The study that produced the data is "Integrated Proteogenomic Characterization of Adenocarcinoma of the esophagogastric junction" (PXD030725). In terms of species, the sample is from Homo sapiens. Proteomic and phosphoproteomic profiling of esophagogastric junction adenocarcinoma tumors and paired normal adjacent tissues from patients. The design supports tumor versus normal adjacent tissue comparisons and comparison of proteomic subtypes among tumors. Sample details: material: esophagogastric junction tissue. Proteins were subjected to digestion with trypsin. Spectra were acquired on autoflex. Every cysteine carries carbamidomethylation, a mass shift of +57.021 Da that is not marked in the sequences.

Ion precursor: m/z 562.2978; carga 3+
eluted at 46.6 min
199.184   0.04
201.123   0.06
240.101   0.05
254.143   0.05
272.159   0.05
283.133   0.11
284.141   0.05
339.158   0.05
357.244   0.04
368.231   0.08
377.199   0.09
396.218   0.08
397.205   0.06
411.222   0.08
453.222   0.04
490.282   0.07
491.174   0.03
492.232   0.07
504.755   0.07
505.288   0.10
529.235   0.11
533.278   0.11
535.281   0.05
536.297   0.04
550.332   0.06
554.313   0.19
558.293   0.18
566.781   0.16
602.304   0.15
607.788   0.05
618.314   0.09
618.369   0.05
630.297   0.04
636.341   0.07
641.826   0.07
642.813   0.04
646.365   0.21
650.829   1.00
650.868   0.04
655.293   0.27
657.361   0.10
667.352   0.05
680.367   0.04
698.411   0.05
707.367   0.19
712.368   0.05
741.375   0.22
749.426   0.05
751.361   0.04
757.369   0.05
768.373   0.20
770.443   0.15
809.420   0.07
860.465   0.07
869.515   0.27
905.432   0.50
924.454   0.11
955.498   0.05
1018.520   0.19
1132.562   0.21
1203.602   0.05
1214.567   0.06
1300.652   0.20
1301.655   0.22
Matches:
* ISAIPANIHIYDTEK [99%]
Formula: C76H121N19O24; Monoisotopic mass: 1683.8832 Da; Cleavages seen: 11 of 14; Species: Homo sapiens; Residues whose order the peaks leave open: I1-S2, T13-K15
Fragment matches: 650.829 y11 2+, 905.432 y7, 655.293 y5, 1301.655 y11 M+1, 646.365 int(PANIHI), 1132.562 y9, 768.373 y6, 1300.652 y11, 707.367 y12 2+, 1018.520 y8, 566.781 y9 2+, 602.304 y10 2+, 377.199 y3, 641.826 y11-H2O 2+, 492.232 y4, 201.123 b2, 1203.602 y10, 272.159 b3, 453.222 y7 2+, 751.361 y6-NH3